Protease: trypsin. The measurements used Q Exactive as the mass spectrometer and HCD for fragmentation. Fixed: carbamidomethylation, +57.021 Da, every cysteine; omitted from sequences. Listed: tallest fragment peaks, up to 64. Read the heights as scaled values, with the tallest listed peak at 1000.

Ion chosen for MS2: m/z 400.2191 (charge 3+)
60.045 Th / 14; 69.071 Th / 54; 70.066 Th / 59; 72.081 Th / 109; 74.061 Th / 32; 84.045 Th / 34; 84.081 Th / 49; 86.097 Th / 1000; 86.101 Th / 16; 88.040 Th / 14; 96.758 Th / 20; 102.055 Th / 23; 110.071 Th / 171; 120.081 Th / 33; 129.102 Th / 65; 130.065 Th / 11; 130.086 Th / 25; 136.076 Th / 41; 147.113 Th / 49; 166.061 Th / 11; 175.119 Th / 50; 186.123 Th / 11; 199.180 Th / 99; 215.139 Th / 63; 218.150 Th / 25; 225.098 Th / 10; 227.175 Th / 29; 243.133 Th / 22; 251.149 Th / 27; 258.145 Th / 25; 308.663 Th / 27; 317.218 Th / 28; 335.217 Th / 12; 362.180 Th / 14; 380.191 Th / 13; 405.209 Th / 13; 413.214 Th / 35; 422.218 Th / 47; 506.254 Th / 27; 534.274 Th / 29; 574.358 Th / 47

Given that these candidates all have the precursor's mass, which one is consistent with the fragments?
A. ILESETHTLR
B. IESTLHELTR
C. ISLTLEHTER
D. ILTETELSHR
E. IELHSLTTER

The peptide is IELHSLTTER (E).

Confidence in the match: confident
Annotation: imm. L/I (86.097), imm. H (110.071), a2 (215.139), y1 (175.119), y7++ (422.218), y7-H2O++ (413.214), imm. E-H2O (84.045), imm. T (74.061), y9-H2O++ (534.274), int LH (251.149), y4 (506.254), imm. E (102.055), b2 (243.133), imm. S (60.045), int ELH-H2O (362.180), y3 (405.209), int ELH (380.191), int HS (225.098)